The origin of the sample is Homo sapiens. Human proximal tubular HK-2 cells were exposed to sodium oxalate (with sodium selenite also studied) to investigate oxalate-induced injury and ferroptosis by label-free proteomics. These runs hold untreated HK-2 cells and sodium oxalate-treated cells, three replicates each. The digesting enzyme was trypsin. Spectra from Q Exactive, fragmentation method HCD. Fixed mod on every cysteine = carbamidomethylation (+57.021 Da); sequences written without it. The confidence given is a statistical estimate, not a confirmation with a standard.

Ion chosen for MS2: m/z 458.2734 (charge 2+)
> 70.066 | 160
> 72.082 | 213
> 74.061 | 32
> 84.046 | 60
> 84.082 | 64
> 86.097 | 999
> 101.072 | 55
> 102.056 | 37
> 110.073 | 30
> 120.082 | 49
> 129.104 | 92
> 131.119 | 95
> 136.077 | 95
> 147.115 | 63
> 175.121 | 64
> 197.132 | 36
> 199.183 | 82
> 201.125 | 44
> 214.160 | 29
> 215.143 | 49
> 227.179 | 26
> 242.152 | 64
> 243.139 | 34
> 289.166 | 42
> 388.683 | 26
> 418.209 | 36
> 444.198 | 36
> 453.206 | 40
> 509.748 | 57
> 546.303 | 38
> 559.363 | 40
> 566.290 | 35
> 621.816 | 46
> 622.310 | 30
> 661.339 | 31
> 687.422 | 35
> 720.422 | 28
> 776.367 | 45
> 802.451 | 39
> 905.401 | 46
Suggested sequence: IDQGLITR
Confidence: uncertain
Other contenders: IDIANTLR [outside chance]
More than one sequence is compatible with the scan.
Precursor neutral mass: 914.532 Da
Fragment ions, assuming the first: 175.121 = y_1, 559.363 = y_5, 687.422 = y_6, 802.451 = y_7, 201.125 = a_2, 74.061 = imm. T, 84.046 = imm. Q-17, 86.097 = imm. L/I, 101.072 = imm. Q